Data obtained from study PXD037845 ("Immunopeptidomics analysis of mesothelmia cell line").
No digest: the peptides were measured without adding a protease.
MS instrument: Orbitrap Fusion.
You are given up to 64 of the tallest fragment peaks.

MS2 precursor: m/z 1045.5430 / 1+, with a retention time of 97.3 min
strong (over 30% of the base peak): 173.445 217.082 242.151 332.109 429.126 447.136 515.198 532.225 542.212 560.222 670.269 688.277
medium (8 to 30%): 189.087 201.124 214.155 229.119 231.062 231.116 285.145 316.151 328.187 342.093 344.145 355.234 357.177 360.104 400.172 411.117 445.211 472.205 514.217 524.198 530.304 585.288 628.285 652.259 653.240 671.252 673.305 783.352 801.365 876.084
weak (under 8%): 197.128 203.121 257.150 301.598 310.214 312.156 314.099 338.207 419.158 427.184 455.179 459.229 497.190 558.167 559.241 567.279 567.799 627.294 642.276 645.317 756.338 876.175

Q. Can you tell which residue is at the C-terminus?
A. Leucine or isoleucine (L/I)

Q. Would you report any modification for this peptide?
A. No, none.

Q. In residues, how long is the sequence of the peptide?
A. Number of residues: 9.

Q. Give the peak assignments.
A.
447.136 b(4)
560.222 b(5)
429.126 b(4)-H2O
532.225 a(5)
217.082 b(2)
542.212 b(5)-H2O
670.269 b(6)-H2O
332.109 b(3)
688.277 b(6)
801.365 b(7)
783.352 b(7)-H2O
355.234 LQL internal
472.205 DDLQ internal
344.145 DDL internal
360.104 EDD internal
342.093 EDD-H2O internal
357.177 DLQ internal
189.087 a(2)
671.252 b(6)-NH3

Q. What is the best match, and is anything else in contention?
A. SEDDLQLLI
Certainty: high

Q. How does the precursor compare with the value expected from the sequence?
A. m/z calculated: 1045.5412. Resulting error: +1.7 ppm.

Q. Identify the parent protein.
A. DnaJ homolog subfamily C member 2 (DNAJC2, Q99543), residues 455 to 463.